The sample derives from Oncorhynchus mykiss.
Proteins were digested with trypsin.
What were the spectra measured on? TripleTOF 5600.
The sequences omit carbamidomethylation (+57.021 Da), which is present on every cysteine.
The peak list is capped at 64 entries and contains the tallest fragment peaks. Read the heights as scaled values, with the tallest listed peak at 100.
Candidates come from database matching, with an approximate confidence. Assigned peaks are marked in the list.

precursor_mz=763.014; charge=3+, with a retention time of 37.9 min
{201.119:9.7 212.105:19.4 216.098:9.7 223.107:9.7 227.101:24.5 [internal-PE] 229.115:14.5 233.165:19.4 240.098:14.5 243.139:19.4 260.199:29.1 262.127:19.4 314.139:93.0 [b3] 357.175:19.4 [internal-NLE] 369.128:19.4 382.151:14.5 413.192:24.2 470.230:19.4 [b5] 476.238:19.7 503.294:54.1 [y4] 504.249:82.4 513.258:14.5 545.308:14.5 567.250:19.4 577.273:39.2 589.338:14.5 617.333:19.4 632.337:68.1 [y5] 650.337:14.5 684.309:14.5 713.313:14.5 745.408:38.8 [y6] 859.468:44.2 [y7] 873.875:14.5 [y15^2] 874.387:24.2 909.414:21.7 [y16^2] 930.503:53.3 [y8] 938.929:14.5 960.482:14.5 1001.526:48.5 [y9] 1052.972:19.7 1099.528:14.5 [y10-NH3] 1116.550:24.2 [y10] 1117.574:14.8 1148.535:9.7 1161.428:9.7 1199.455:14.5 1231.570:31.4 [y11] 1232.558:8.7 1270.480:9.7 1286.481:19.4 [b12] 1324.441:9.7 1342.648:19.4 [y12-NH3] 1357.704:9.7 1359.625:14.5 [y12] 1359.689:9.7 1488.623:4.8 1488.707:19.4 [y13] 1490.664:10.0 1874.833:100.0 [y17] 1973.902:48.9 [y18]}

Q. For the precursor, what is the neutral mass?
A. With 1.00728 as the proton mass, (m/z − 1.00728) × 3 = 2286.020 Da.

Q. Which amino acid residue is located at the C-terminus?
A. Lysine [K].

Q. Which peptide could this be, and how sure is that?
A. SPEVGAEEEQDDAANLEAERK
Confidence: confident, 99%

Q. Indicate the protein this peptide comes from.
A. Caldesmon 1b (GSONMT00043842001, A0A060WS67), residues 304 to 324 (shared; other genes: 1).